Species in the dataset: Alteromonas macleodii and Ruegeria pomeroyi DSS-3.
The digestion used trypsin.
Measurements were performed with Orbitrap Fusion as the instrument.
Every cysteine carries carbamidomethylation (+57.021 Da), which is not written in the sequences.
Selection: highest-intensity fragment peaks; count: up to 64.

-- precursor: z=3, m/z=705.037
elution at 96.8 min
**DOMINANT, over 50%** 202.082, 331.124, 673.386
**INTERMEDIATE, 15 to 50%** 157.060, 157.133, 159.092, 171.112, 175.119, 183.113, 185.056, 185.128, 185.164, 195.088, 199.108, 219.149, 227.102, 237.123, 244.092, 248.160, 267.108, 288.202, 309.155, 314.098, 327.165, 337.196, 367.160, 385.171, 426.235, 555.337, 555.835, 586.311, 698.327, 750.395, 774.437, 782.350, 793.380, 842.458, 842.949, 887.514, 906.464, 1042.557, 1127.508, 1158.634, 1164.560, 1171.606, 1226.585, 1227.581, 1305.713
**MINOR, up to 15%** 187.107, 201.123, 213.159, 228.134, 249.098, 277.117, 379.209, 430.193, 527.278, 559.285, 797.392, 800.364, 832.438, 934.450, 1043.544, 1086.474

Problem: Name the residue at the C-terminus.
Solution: Lysine [K].

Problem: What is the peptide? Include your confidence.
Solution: SNEVALGHFGDVLTPTQVTK
Posterior probability: 99%
Other contenders: nothing close

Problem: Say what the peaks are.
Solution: 248.160 -> y2 +TK, 673.386 -> y6, 337.196 -> y6++, 774.437 -> y7 +T, 887.514 -> y8 +L, 1158.634 -> y11 +GDV, 1305.713 -> y12 +F, 750.395 -> y14++ +GH, 842.458 -> y16++ +AL, 202.082 -> b2 +SN, 331.124 -> b3 +E, 430.193 -> b4 +V, 1127.508 -> b11, 1226.585 -> b12 +V, 379.209 -> y7-NH3++, 185.056 -> b2-NH3, 314.098 -> b3-NH3, 309.155 -> PTQ-H2O internal, 327.165 -> PTQ internal, 426.235 -> PTQV internal, 527.278 -> PTQVT internal, 1227.581 -> b12 isotope

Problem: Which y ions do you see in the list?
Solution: y2, y6, y7, y8, y11, y12, y14 and y16.

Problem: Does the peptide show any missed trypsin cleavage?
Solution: No missed cleavages.